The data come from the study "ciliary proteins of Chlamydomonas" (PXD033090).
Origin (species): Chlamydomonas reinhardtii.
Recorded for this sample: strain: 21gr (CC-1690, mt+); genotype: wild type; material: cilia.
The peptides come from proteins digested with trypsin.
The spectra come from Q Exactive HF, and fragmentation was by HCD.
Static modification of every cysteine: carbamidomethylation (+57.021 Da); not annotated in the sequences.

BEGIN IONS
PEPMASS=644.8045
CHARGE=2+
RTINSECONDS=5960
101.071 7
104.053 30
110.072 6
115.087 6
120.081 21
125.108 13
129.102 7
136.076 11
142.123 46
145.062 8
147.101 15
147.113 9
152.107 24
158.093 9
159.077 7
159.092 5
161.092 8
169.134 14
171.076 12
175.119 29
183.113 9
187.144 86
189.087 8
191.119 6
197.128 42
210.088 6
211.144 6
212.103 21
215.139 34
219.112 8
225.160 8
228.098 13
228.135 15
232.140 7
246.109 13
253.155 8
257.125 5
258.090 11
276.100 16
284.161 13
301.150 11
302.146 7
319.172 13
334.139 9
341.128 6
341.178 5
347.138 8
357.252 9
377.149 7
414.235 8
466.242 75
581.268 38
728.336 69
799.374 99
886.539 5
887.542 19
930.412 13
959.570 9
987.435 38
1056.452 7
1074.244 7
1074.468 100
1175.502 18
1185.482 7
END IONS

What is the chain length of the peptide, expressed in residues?
The peptide has 12 residues.

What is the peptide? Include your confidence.
LTSGMAFDFSGR (almost certain, 99%)

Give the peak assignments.
y1+	175.119
y2+	232.140
y3+	319.172
y4+	466.242
y5+	581.268
y6+	728.336
y7+	799.374
y8+	930.412
y9+	987.435
y10+	1074.468
b2+	215.139
y1-NH3+	158.093
y3-NH3+	302.146
y10-H2O+	1056.452
b2-H2O+	197.128
b3-H2O+	284.161
b4-H2O+	341.178
a2+	187.144
int(SG)	145.062
int(TS-CO)	161.092
int(TS-H2O)	171.076
int(TS)	189.087
int(AF-CO)	191.119
int(AF)	219.112
int(TSG-H2O)	228.098
int(TSG)	246.109
int(SGM-H2O)	258.090
int(SGM)	276.100
int(AFD)	334.139
int(SGMA)	347.138
int(TSGM)	377.149
immonium M	104.053
immonium F	120.081

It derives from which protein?
Dynein axonemal intermediate chain 4 (BOP5, Q5XPS1), residues 861 to 872.

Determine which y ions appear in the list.
y1, y2, y3, y4, y5, y6, y7, y8, y9 and y10.

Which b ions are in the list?
b2.